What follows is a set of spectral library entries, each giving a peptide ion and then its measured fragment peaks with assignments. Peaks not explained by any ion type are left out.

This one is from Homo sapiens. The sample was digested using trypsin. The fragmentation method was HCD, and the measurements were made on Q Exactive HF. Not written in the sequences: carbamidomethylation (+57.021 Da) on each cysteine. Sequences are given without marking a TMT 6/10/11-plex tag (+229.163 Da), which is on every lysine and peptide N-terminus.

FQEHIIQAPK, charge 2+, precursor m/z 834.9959
```
110.072  0.16 (immonium H)
223.155  0.05 (int(HI-CO))
230.170  0.90 (tag ion)
251.150  0.07 (int(HI))
267.109  0.06 (int(EH))
349.243  0.16 (a1)
376.276  0.30 (y1)
377.238  0.25 (b1)
380.193  0.05 (int(EHI))
395.167  0.06 (int(QEH))
473.328  1.00 (y2)
477.302  0.10 (a2)
505.297  0.31 (b2)
544.366  0.28 (y3)
606.345  0.25 (a3)
634.340  0.59 (b3)
654.416  0.06 (y4-H2O)
655.397  0.08 (y4-NH3)
672.424  0.15 (y4)
743.403  0.35 (a4)
771.399  0.90 (b4)
785.508  0.23 (y5)
856.488  0.13 (a5)
884.482  0.42 (b5)
898.591  0.07 (y6)
997.567  0.17 (b6)
1035.650  0.05 (y7)
1125.625  0.20 (b7)
1196.663  0.09 (b8)
```
Confidence in the match: 0.99

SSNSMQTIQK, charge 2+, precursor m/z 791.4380
```
230.170  1.00 (tag ion)
289.207  0.10 (a1)
317.202  0.14 (b1)
376.239  0.07 (a2)
376.276  0.30 (y1)
404.234  0.09 (b2)
487.308  0.09 (y2-NH3)
490.283  0.06 (a3)
504.334  0.29 (y2)
518.277  0.15 (b3)
577.314  0.13 (a4)
605.309  0.26 (b4)
617.418  0.16 (y3)
708.354  0.10 (a5)
718.466  0.18 (y4)
736.349  0.20 (b5)
836.412  0.09 (a6)
846.526  0.07 (y5)
864.407  0.29 (b6)
937.460  0.07 (a7)
947.444  0.10 (b7-H2O)
965.456  0.24 (b7)
1078.540  0.10 (b8)
```
Confidence in the match: 0.99

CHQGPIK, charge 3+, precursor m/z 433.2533
```
110.072  0.63 (immonium H)
155.081  0.11 (int(GP))
230.170  0.74 (tag ion)
264.133  0.17 (b2²⁺)
319.649  0.07 (b3-NH3²⁺)
328.163  0.15 (b3²⁺)
348.160  0.16 (b4-NH3²⁺)
356.673  0.10 (b4²⁺)
362.206  0.40 (a1)
376.276  1.00 (y1)
390.201  0.76 (b1)
489.360  0.39 (y2)
499.265  0.40 (a2)
527.260  0.56 (b2)
586.413  0.26 (y3)
643.434  0.33 (y4)
655.318  0.07 (b3)
712.340  0.07 (b4)
754.466  0.05 (y5-NH3)
```
Confidence in the match: 0.99

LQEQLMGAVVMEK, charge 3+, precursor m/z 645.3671
```
189.069  0.08 (int(MG))
230.170  0.54 (tag ion)
260.107  0.08 (int(MGA))
343.254  0.18 (b1)
376.276  0.52 (y1)
471.313  0.30 (b2)
487.307  0.07 (y2-H2O)
505.318  0.46 (y2)
600.356  0.32 (b3)
636.359  0.56 (y3)
700.419  0.12 (a4)
728.414  1.00 (b4)
735.427  0.38 (y4)
813.503  0.10 (a5)
823.488  0.07 (b5-H2O)
834.494  0.07 (y5)
841.498  0.66 (b5)
972.539  0.12 (b6)
1029.560  0.29 (b7)
1072.601  0.06 (a8)
1100.598  0.24 (b8)
```
Confidence in the match: 0.99

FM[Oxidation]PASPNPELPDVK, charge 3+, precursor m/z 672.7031
```
120.081  0.24 (immonium F)
230.170  0.81 (tag ion)
344.217  0.11 (y4²⁺)
349.243  0.10 (a1)
376.276  0.46 (y1)
377.240  0.17 (b1)
460.279  0.24 (b2-CH4SO)
475.348  0.77 (y2)
524.277  0.46 (b2)
590.375  0.35 (y3)
628.369  0.21 (b4-CH4SO)
687.429  1.00 (y4)
692.368  0.17 (b4)
715.401  0.34 (b5-CH4SO)
761.388  0.11 (b5-H2O)
779.399  0.43 (b5)
800.510  0.12 (y5)
926.497  0.41 (b7-CH4SO)
990.495  0.42 (b7)
```
Confidence in the match: 0.99

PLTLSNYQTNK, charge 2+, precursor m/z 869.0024
```
136.076  0.03 (immonium Y)
230.170  1.00 (tag ion)
327.223  0.03 (b1)
376.276  0.14 (y1)
412.312  0.20 (a2)
440.307  0.22 (b2)
490.318  0.12 (y2)
513.360  0.07 (a3)
523.344  0.07 (b3-H2O)
541.355  0.28 (b3)
591.366  0.13 (y3)
626.444  0.04 (a4)
636.428  0.05 (b4-H2O)
654.438  0.12 (b4)
702.396  0.03 (y4-NH3)
719.425  0.06 (y4)
741.471  0.08 (b5)
827.517  0.03 (a6)
837.503  0.03 (b6-H2O)
855.513  0.11 (b6)
882.488  0.06 (y5)
990.582  0.03 (a7)
996.532  0.04 (y6)
1018.577  0.06 (b7)
1083.565  0.09 (y7)
1146.637  0.04 (b8)
1196.647  0.03 (y8)
1297.697  0.04 (y9)
```
Confidence in the match: 0.99